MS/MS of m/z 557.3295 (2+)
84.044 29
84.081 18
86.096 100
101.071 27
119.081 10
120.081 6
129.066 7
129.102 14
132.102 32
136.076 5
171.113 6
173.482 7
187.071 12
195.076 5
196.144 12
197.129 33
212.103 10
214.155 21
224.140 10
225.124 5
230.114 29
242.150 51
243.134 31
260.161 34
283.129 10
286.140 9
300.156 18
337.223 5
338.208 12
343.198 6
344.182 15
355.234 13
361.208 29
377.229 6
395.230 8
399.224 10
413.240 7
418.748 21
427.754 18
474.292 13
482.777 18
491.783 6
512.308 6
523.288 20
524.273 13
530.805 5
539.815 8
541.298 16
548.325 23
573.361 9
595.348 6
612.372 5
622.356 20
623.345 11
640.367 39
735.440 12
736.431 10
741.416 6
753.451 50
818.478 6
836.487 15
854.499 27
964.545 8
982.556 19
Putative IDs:
  QLLGEVLTQL, very strong, 99%
Formula: C50H88N12O16 | Calculated monoisotopic mass: 1112.6441 Da | Intensity explained: 79% | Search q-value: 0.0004 | Protein match: Cullin-1 (CUL1, Q13616) | Protein's organism: Homo sapiens | Observed mass: 1112.644 Da
Identified fragments:
84.044 29 immonium E-H2O
84.081 18 ?
86.096 100 immonium L/I
101.071 27 a1+
119.081 10 ?
120.081 6 ?
129.066 7 ?
129.102 14 ?
132.102 32 y1+
136.076 5 ?
171.113 6 int LG
173.482 7 ?
187.071 12 int GE
195.076 5 ?
196.144 12 ?
197.129 33 ?
212.103 10 int TQ-H2O
214.155 21 a2+
224.140 10 b2-H2O+
225.124 5 b2-NH3+
230.114 29 int TQ
242.150 51 b2+
243.134 31 y2-NH3+
260.161 34 y2+
283.129 10 ?
286.140 9 int GEV
300.156 18 int LGE
337.223 5 b3-H2O+
338.208 12 b3-NH3+
343.198 6 y3-H2O+
344.182 15 y3-NH3+
355.234 13 b3+
361.208 29 y3+
377.229 6 ?
395.230 8 b4-NH3+
399.224 10 int LGEV
413.240 7 int LLGE
418.748 21 ?
427.754 18 ?
474.292 13 y4+
482.777 18 ?
491.783 6 ?
512.308 6 ?
523.288 20 b5-H2O+
524.273 13 b5-NH3+
530.805 5 ?
539.815 8 ?
541.298 16 b5+
548.325 23 parent-H2O++
573.361 9 y5+
595.348 6 ?
612.372 5 a6+
622.356 20 b6-H2O+
623.345 11 b6-NH3+
640.367 39 b6+
735.440 12 b7-H2O+
736.431 10 b7-NH3+
741.416 6 y7-H2O+
753.451 50 b7+
818.478 6 ?
836.487 15 b8-H2O+
854.499 27 b8+
964.545 8 b9-H2O+
982.556 19 b9+

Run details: The sample was sourced from Homo sapiens. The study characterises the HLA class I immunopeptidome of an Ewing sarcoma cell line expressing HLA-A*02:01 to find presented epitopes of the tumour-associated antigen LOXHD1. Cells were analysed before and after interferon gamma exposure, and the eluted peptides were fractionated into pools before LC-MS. Recorded for this sample: run type: fraction series; strain: SK-N-MC expressing HLA-A*02:01; material: cells; health: Ewing sarcoma; treatment: interferon gamma; dose: 100 IU/mL; time: 24 h; extract: HLA class I peptides (bb7.2 immunoprecipitation); fraction: 8. Enzyme: none (no digestion step). MS instrument: Orbitrap Fusion | fragmentation: HCD.